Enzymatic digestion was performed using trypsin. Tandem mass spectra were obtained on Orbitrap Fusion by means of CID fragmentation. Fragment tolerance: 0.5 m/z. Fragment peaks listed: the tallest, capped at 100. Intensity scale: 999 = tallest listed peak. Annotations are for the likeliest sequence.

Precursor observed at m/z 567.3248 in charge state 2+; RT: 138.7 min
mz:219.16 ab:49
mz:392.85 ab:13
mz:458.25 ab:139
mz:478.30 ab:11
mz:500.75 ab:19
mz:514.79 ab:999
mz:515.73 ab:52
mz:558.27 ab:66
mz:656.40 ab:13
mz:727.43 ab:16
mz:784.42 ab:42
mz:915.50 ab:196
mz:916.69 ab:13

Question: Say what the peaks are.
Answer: 219.16 y2+ +IS, 656.40 b4+, 727.43 b5+ +A, 784.42 b6+ +G, 915.50 b7+ +M, 558.27 parent-H2O++, 916.69 b7+ isotope

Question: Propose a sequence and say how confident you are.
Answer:
#1 [TMT6plex]-ALEIAGMIS - firm, 99%

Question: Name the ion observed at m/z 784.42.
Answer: That's b6+ at m/z 784.42, in other words the first 6 residues (ALEIAG), charge 1+.